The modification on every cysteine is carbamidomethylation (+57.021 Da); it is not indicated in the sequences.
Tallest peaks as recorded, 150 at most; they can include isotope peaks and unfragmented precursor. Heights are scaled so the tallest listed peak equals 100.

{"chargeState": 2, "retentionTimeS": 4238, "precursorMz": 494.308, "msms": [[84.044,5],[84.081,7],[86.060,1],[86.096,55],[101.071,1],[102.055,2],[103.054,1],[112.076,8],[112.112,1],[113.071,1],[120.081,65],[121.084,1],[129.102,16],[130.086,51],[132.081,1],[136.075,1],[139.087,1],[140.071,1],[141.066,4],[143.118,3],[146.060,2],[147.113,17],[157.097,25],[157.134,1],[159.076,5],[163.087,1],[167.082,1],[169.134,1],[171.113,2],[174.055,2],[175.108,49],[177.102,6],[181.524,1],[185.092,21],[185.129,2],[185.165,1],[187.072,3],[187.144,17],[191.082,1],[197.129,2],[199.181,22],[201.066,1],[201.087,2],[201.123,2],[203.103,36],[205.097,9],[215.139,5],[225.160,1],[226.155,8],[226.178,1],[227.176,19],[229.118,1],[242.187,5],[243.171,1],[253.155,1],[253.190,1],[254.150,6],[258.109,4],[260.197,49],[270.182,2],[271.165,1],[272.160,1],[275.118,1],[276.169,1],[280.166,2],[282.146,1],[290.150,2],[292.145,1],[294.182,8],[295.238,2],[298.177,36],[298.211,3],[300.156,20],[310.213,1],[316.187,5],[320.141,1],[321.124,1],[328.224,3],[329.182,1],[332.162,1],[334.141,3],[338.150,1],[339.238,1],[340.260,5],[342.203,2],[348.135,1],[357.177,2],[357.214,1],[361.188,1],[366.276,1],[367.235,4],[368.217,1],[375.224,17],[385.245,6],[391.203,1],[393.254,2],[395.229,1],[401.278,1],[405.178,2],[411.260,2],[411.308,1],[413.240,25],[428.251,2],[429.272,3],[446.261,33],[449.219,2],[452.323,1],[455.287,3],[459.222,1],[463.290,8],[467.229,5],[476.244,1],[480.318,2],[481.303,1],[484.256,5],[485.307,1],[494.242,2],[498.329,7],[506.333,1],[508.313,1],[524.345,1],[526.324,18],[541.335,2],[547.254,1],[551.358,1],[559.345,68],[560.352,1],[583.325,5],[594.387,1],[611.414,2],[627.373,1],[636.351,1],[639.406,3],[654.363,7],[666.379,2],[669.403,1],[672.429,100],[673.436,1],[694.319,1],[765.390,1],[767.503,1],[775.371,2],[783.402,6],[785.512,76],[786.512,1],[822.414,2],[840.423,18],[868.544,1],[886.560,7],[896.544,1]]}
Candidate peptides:
1) TTILLADLK [very strong]
Modifications: none
Calculated mass: 986.6012 Da
Explained intensity: 70%
Cleavages seen: 8 of 8
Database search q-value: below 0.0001
Order not fixed by the main ion series: none
Fragment ions: 84.08 Imm-K-17 | 86.10 Imm-L/I | 129.10 y1-18 | 130.09 y1-17 | 147.11 y1 | 157.13 int(LA-28) | 159.08 int(AD-28) | 175.11 a2 | 185.09 b2-18 | 185.13 int(LA) | 187.07 int(AD) | 187.14 int(TI-28) | 197.13 int(TI-18) | 199.18 int(IL-28) | 201.12 int(DL-28) | 203.10 b2 | 215.14 int(TI) | 227.18 int(IL) | 229.12 int(DL) | 242.19 y2-18 | 243.17 y2-17 | 260.20 y2 | 298.18 b3-18 | 298.21 int(LLA) | 300.16 int(LAD) | 310.21 int(TIL-18) | 316.19 b3 | 328.22 int(TIL) | 340.26 int(ILL) | 357.21 y3-18 | 375.22 y3 | 401.28 a4 | 411.26 b4-18 | 413.24 int(LLAD) | 428.25 y4-18 | 429.27 b4 | 446.26 y4 | 485.31 parent-18^2+ | 524.35 b5-18 | 541.34 y5-18 | 559.35 y5 | 560.35 y5 isotope | 672.43 y6 | 673.44 y6 isotope | 767.50 y7-18 | 785.51 y7 | 786.51 y7 isotope | 868.54 y8-18 | 886.56 y8

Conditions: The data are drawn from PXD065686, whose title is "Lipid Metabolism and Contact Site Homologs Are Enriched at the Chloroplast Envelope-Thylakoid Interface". Sample: Lathyrus oleraceus. Sample details: material: chloroplast membrane fraction; extract: sucrose gradient membrane fraction, in-gel tryptic digest. The sample was digested using trypsin. Note that the instrument was Orbitrap Eclipse.